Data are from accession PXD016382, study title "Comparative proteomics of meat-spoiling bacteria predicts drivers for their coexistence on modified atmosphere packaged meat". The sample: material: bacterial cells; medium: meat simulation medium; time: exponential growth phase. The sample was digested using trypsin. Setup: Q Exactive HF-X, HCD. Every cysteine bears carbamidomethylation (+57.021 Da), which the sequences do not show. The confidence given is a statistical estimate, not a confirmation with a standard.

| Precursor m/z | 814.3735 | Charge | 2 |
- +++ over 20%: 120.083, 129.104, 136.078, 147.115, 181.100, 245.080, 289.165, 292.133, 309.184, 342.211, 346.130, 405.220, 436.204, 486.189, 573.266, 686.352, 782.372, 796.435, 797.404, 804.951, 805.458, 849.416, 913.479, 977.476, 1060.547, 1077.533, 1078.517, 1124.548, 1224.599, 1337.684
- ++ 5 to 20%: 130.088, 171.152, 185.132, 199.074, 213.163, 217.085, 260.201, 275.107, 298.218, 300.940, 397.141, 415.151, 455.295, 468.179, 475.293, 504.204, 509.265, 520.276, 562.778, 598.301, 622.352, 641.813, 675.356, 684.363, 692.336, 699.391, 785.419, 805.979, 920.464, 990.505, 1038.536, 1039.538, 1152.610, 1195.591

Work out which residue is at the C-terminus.
R, arginine.

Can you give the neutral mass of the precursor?
It comes to 1626.732 Da, via (m/z − 1.00728) × 2.

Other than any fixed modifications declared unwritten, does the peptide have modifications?
Reportable modification: yes; deamidation on N1 and oxidation on M12.

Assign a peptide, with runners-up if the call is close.
N(deam)ETSAFGAYLHM(ox)GGR - confident

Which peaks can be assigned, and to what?
292.133  int GAY
977.476  y9
136.078  immonium Y
1124.548  y10
913.479  y9-CH4SO
849.416  y7
573.266  y5
782.372  parent-CH4SO++
120.083  immonium F
405.220  int GAYL
486.189  b5-H2O
245.080  b2
1060.547  y10-CH4SO
686.352  y6
346.130  b3
436.204  y4
289.165  y3
415.151  b4-H2O
1195.591  y11
641.813  y12++
598.301  y11++
692.336  y13++
920.464  y8
504.204  b5
785.419  y7-CH4SO
217.085  a2
562.778  y10++
509.265  y5-CH4SO
622.352  y6-CH4SO

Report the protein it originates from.
Elongation factor Ts (tsf, A0A1D2K631, Brochothrix thermosphacta), residues 148 to 162.

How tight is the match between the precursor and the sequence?
The m/z calculates to 814.3621, so the error is +14.0 ppm.

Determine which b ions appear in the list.
b2, b3 and b5.